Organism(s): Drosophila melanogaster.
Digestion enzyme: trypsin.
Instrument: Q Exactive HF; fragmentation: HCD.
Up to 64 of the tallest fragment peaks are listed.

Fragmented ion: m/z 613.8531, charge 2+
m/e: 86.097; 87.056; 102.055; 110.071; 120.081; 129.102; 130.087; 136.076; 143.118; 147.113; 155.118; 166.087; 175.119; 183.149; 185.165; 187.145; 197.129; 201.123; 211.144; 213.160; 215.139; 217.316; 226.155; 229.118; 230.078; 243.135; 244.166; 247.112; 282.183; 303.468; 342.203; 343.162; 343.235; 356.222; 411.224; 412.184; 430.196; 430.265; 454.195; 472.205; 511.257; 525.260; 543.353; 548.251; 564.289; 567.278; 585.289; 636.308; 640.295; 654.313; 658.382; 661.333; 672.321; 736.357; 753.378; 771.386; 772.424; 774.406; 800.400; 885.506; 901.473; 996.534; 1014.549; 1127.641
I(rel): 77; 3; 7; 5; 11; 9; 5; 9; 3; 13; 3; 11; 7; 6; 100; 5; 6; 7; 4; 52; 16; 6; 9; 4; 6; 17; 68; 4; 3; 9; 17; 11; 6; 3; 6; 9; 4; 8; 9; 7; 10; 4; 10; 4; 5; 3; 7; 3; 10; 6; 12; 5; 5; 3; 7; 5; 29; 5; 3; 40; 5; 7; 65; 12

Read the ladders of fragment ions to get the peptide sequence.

The precursor ion (m/z 613.8531, charge 2+) has a neutral mass of 1225.692 Da.

Beginning at water plus a proton (19.018), read the y ions from the C-terminus:
y1 147.113: +128.095 = K
y2 244.166: +97.053 = P
y3 343.235: +99.069 = V
y4 430.265: +87.030 = S
y5 543.353: +113.088 = L/I
y6 658.382: +115.029 = D
y7 772.424: +114.042 = N
y8 885.506: +113.082 = L/I
y9 1014.549: +129.043 = E
y10 1127.641: +113.092 = L/I
Delta mass, final y ion to intact peptide (MH+): 99.06 = V

b ions, from the N-terminus, starting at a proton (1.007):
b2 213.160: +212.153 = maybe L/I + V; order not shown
b3 342.203: +129.043 = E

Match: VLELNDLSVPK, calculated mass 1225.692 Da. Note that the steps do not separate L from I.

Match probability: 99%
Identified fragments: 147.113 is y1 +K | 244.166 is y2 +P | 343.235 is y3 +V | 430.265 is y4 +S | 543.353 is y5 +L | 658.382 is y6 +D | 772.424 is y7 +N | 885.506 is y8 +L | 1014.549 is y9 +E | 1127.641 is y10 +L | 213.160 is b2 +VL | 342.203 is b3 +E | 129.102 is y1-H2O | 130.087 is y1-NH3 | 226.155 is y2-H2O | 996.534 is y9-H2O | 185.165 is a2 | 197.129 is VP internal | 201.123 is LS internal | 215.139 is LE-CO internal | 229.118 is DL internal | 230.078 is ND internal | 243.135 is LE internal | 343.162 is LND internal | 430.196 is NDLS internal | 472.205 is ELND internal | 86.097 is imm L/I | 87.056 is imm N | 102.055 is imm E